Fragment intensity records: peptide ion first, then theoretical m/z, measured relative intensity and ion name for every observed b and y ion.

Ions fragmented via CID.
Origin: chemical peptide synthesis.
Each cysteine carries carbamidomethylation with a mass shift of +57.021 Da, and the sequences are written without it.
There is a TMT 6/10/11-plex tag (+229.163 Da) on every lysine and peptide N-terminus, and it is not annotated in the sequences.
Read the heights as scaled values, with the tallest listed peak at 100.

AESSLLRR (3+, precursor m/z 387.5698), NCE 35
175.119 24 y1
222.656 4 y3++
279.198 7 y4++
301.207 5 b1
322.714 4 y5++
331.220 8 y2
366.230 100 y6++
430.250 37 b2
430.751 8 y7++
444.304 11 y3
493.795 55 b7++
517.282 14 b3
557.388 4 y4
604.314 20 b4
717.398 7 b5
830.482 4 b6

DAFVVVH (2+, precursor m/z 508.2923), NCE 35
156.077 26 y1
255.145 16 y2
345.197 3 b1
354.214 5 y3
453.282 2 y4
563.303 4 b3
662.371 21 b4
671.388 2 y6
761.440 56 b5
860.508 100 b6

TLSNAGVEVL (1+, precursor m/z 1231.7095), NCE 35
444.302 6 b2
531.334 6 b3
645.377 17 b4
716.414 22 b5
773.435 30 b6
872.504 49 b7
1001.547 92 b8
1100.615 100 b9

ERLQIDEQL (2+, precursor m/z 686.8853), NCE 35
359.213 3 b1
378.732 4 b4++
435.274 3 b5++
492.787 100 b6++
515.314 3 b2
557.309 36 b7++
617.314 3 y5
621.338 45 b8++
628.398 3 b3
756.457 5 b4
869.541 3 b5
984.568 8 b6
1014.558 4 y8
1113.610 6 b7

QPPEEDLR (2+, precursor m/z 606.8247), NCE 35
175.119 3 y1
288.203 71 y2
358.229 32 b1
403.230 4 y3
428.214 1 y7++
455.282 1 b2
532.273 7 y4
552.334 10 b3
681.377 8 b4
758.368 2 y6
810.419 5 b5
855.421 48 y7
925.446 100 b6
1038.531 4 b7

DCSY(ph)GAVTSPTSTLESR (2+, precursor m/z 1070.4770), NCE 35
345.197 28 b1
391.194 4 y3
445.733 1 y8++
504.278 9 y4
505.228 20 b2
592.260 10 b3
605.325 12 y5
624.825 1 y12++
653.336 1 y13++
692.357 19 y6
774.851 2 y14++
793.405 7 y7
835.289 8 b4
890.458 100 y8
892.311 24 b5
898.382 3 y16++
963.348 52 b6
977.490 75 y9
1062.417 34 b7
1078.537 52 y10
1163.464 6 b8
1177.606 27 y11
1248.643 10 y12
1250.496 10 b9
1305.664 26 y13
1347.549 2 b10
1448.597 2 b11
1548.694 6 y14
1635.726 9 y15
1636.676 10 b13
1749.760 2 b14
1795.757 9 y16
1878.803 12 b15
1965.835 5 b16

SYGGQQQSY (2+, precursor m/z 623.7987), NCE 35
182.081 6 y1
269.113 56 y2
317.202 9 b1
397.172 26 y3
480.266 24 b2
525.230 35 y4
537.287 12 b3
594.308 15 b4
710.310 6 y6
722.367 47 b5
767.332 18 y7
850.426 59 b6
930.395 9 y8
978.484 100 b7
1065.516 9 b8

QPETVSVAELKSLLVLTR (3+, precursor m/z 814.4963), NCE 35
358.229 17 b1
389.251 2 y3
401.263 1 y7++
488.319 2 y4
579.892 1 y8++
584.324 5 b3
601.403 3 y5
636.434 9 y9++
685.372 4 b4
700.956 4 y10++
714.487 2 y6
736.474 4 y11++
784.440 5 b5
786.008 7 y12++
801.519 6 y7
820.985 2 b11++
829.524 5 y13++
864.501 3 b12++
871.472 3 b6
879.059 3 y14++
921.043 8 b13++
929.582 9 y15++
970.541 2 b7
977.585 12 b14++
994.104 3 y16++
1027.119 13 b15++
1041.578 4 b8
1042.630 100 y17++
1083.661 6 b16++
1134.185 6 b17++
1158.777 4 y8
1170.620 5 b9
1271.861 2 y9
1283.704 2 b10
1400.904 2 y10
1471.941 4 y11
1658.041 2 y13

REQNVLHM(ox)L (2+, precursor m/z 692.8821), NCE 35
416.196 15 y3
485.288 15 b6++
553.817 100 b7++
627.335 31 b8++
628.349 31 y5
856.484 23 b5
969.568 62 b6
1106.627 15 b7

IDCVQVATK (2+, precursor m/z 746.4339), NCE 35
343.254 19 b1
376.276 33 y1
458.281 100 b2
477.323 35 y2
548.361 56 y3
618.312 23 b3
647.429 31 y4
717.380 22 b4
775.488 29 y5
845.439 42 b5
874.556 14 y6
944.507 39 b6
1015.544 31 b7
1034.587 74 y7
1116.592 19 b8
1149.614 34 y8

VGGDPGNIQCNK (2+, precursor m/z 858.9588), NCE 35
329.239 4 b1
376.276 2 y1
386.260 2 b2
443.282 3 b3
490.319 2 y2
558.308 91 b4
580.308 2 y8++
650.349 6 y3
778.408 5 y4
826.426 6 b7
891.492 2 y5
939.510 2 b8
1005.535 2 y6
1062.556 2 y7
1067.568 3 b9
1159.609 100 y8
1227.599 1 b10
1341.642 2 b11
1388.679 5 y11